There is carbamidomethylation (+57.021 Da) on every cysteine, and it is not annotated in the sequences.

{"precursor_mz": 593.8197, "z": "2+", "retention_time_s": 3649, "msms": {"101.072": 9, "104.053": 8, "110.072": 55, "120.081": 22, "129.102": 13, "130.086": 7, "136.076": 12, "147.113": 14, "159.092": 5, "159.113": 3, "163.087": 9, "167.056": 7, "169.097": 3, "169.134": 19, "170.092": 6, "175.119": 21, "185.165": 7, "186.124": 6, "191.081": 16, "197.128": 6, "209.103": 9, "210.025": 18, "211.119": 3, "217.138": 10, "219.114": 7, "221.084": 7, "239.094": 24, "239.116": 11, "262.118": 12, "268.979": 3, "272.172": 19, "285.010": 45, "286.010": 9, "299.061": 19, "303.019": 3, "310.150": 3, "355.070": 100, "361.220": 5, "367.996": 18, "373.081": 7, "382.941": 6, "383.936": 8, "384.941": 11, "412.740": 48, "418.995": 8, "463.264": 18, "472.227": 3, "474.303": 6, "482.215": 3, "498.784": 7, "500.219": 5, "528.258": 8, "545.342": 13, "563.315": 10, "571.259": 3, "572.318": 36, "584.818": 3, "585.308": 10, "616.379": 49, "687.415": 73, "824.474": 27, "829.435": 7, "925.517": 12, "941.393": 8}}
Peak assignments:
175.119  y(1)+
361.220  y(3)+
474.303  y(4)+
545.342  y(5)+
616.379  y(6)+
687.415  y(7)+
824.474  y(8)+
412.740  y(8)++
925.517  y(9)+
463.264  y(9)++
498.784  y(10)++
191.081  b(1)+
262.118  b(2)+
500.219  b(4)+
571.259  b(5)+
482.215  b(4)-H2O+
163.087  a(1)+
472.227  a(4)+
584.818  prec-H2O++
585.308  prec-NH3++
209.103  int HA
211.119  int TH-CO
239.116  int TH
310.150  int ATH
110.072  immonium H
120.081  immonium F
Assignment: [+43.0058]-FATHAAALSVR (85%)
Mods: carbamylation on the N-terminus | Formula: C52H83N17O15 | Error: -0.5 ppm | Cleavages seen: 9 of 10 | Protein match: Splicing factor, proline- and glutamine-rich (SFPQ, P23246) | Taxon: Homo sapiens | Order not shown by the fragments: S9-V10

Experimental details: Sample origin: Homo sapiens. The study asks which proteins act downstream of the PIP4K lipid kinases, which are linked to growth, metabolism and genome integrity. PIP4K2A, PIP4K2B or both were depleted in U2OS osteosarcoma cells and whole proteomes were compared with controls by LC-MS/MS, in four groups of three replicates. The digestion used trypsin. The instrument used was Q Exactive.